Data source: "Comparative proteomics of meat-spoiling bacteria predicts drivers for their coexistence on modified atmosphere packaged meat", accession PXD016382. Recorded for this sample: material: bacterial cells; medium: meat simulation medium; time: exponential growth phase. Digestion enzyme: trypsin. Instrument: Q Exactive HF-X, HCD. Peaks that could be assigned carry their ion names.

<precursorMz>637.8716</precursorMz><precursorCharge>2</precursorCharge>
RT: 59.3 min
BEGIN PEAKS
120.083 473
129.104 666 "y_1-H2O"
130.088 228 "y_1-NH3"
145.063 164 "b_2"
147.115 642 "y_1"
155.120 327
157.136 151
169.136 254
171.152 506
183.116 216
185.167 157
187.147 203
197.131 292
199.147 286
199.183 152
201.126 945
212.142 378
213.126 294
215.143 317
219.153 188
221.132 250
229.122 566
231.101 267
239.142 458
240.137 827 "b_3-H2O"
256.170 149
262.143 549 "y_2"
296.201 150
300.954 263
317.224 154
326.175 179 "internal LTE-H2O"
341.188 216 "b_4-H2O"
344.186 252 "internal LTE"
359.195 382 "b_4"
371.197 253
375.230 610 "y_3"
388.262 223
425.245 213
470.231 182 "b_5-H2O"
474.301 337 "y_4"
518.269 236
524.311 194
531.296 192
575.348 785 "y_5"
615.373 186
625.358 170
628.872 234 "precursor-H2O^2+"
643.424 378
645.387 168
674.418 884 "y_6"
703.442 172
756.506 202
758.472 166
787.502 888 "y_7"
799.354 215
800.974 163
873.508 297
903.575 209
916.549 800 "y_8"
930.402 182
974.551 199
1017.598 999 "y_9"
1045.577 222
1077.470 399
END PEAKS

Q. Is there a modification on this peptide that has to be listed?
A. No, nothing to report.

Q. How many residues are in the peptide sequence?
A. 12 amino acid residues.

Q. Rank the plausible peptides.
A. GSLTELVTVLDK - very high, 99%

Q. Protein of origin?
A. Glyceraldehyde-3-phosphate dehydrogenase (gap, A0A2R7ZY66, Carnobacterium divergens), residues 240 to 251; number of other genes with the same peptide: 2.